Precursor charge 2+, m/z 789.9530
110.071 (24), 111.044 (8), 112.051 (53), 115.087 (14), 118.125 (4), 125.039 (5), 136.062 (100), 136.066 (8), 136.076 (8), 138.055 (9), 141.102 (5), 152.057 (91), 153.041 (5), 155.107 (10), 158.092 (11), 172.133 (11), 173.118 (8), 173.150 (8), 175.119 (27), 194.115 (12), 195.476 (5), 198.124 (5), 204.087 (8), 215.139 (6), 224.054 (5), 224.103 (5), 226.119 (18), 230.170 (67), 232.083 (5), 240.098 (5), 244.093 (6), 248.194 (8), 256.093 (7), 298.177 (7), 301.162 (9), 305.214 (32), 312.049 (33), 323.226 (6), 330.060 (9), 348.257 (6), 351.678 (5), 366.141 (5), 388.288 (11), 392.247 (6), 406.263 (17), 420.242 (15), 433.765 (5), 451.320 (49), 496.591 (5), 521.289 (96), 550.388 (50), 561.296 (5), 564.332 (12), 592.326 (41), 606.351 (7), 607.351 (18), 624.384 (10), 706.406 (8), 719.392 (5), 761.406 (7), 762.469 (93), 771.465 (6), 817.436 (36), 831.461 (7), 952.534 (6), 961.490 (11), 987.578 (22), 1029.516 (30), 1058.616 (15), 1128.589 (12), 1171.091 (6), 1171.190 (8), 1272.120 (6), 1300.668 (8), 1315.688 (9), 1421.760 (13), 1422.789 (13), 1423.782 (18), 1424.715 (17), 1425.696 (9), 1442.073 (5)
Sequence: (+304.21)-TDAPQPDVK(+304.21)
ID confidence: 99%
Mods: a TMTpro tag on the N-terminus and a TMTpro tag on K9; Elemental formula: C57[13C]14H117N13[15N]4O22; Calculated monoisotopic mass: 1577.8910 Da; Source protein: Calnexin (CANX, P27824); Protein's organism: Homo sapiens; Measured neutral mass: 1577.891 Da; Order not fixed by the main ion series: P4-Q5, P6-D7
Fragment ions:
  305.21 tag ion
  406.26 b1
  451.32 y1
  521.29 b2
  550.39 y2
  564.33 a3
  592.33 b3
  762.47 y4
  817.44 b5
  987.58 y6
  1029.52 b7
  1058.62 y7
  1128.59 b8

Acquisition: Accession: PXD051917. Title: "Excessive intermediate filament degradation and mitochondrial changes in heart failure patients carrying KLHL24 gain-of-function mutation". The biological material was derived from Homo sapiens. The proteins had been digested by trypsin. Instrument = Orbitrap Exploris 480; fragmentation = HCD.